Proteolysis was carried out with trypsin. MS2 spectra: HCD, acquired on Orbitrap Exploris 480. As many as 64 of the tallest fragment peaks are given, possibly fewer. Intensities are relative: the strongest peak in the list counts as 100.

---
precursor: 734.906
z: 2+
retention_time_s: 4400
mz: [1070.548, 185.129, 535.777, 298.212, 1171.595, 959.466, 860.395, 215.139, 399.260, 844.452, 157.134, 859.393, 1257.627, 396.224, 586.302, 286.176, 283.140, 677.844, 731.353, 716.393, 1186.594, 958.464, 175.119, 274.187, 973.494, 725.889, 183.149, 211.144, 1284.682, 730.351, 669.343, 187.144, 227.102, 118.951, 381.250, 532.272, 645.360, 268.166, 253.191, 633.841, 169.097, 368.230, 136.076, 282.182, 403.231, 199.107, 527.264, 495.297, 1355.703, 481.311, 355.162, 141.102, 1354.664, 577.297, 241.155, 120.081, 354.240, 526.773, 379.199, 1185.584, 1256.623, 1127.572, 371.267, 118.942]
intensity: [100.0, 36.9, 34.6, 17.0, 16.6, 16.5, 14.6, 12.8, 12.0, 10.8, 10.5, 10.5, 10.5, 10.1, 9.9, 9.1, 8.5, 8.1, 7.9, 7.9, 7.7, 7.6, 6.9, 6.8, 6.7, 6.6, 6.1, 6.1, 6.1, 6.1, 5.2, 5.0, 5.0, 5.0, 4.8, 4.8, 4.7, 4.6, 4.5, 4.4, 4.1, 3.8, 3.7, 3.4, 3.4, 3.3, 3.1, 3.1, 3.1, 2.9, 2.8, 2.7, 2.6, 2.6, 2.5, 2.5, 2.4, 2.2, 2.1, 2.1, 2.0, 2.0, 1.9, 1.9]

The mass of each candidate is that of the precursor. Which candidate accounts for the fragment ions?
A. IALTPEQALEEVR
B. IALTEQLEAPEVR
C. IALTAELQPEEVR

A, i.e. IALTPEQALEEVR.

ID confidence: secure
Annotated peaks:
* 157.134 = a2
* 175.119 = y1
* 185.129 = b2
* 187.144 = LT-CO internal
* 199.107 = TP internal
* 215.139 = LT internal
* 227.102 = PE internal
* 268.166 = ALT-H2O internal
* 274.187 = y2
* 286.176 = ALT internal
* 298.212 = b3
* 355.162 = PEQ internal
* 371.267 = a4
* 381.250 = b4-H2O
* 399.260 = b4
* 403.231 = y3
* 526.773 = y9-H2O 2+
* 527.264 = y9-NH3 2+
* 532.272 = y4
* 535.777 = y9 2+
* 577.297 = y10-H2O 2+
* 586.302 = y10 2+
* 633.841 = y11-H2O 2+
* 645.360 = y5
* 716.393 = y6
* 844.452 = y7
* 973.494 = y8
* 1070.548 = y9
* 1171.595 = y10
* 1284.682 = y11
Likely co-fragmented peptide: LPANLVEGFYSTR (2+), giving b2 211.144, b3 282.182, b4 396.224, y6 730.351, y7 859.393, y8 958.464, y10 1185.584, y11 1256.623